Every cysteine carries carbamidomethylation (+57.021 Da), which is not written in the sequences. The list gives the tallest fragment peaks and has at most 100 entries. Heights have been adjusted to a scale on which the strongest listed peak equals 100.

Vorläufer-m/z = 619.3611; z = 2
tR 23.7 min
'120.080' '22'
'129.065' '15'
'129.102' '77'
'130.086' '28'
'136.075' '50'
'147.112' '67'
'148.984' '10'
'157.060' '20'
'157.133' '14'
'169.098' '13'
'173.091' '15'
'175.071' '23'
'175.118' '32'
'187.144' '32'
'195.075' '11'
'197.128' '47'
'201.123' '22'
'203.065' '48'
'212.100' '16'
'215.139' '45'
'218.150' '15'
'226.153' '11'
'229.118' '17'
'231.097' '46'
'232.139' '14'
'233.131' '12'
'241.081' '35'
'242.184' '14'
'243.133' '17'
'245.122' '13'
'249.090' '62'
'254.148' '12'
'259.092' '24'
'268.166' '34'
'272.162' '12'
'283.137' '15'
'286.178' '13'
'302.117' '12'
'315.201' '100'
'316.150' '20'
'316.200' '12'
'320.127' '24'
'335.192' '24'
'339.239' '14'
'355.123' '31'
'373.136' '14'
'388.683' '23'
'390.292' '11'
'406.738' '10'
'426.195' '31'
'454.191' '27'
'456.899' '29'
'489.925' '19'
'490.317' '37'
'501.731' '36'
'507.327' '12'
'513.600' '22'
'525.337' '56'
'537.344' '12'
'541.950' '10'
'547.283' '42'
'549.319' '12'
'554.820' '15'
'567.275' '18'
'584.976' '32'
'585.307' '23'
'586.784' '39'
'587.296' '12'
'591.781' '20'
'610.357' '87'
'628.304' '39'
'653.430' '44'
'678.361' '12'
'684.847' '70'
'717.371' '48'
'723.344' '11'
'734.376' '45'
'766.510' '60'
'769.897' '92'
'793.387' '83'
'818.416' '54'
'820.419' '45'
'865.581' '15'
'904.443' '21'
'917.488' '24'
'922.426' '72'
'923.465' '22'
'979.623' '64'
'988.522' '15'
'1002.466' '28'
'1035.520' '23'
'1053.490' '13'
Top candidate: EEGGVLKPLPAK (0.99)
Mods: none
Elemental formula: C56H96N14O17
Theoretical neutral mass: 1236.7078 Da
Precursor mass error: -0.1 ppm
Intensity explained: 32%
Bonds covered: 8 of 11
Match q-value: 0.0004
From protein: Alanine--tRNA ligase, cytoplasmic (aars-2, O01541)
Location: 225-236
Taxon: Caenorhabditis elegans
Assignments:
- 129.102: y1-18
- 130.086: y1-17
- 147.112: y1
- 201.123: y2-17
- 218.150: y2
- 231.097: a2
- 241.081: b2-18
- 259.092: b2
- 315.201: y3
- 339.239: int(LKP)
- 355.123: b4-18
- 373.136: b4
- 454.191: b5-18
- 490.317: y10^2+
- 525.337: y5
- 567.275: b6-18
- 610.357: prec-18^2+
- 653.430: y6
- 766.510: y7
- 865.581: y8
- 979.623: y10

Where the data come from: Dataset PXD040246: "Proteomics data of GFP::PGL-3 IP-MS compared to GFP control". Sample from Caenorhabditis elegans. Sample details: material: embryos; treatment: heat stress (26 °C); extract: GFP-Trap immunoprecipitation. Digested with trypsin. Spectra were acquired by HCD fragmentation; the instrument was Orbitrap Exploris 480.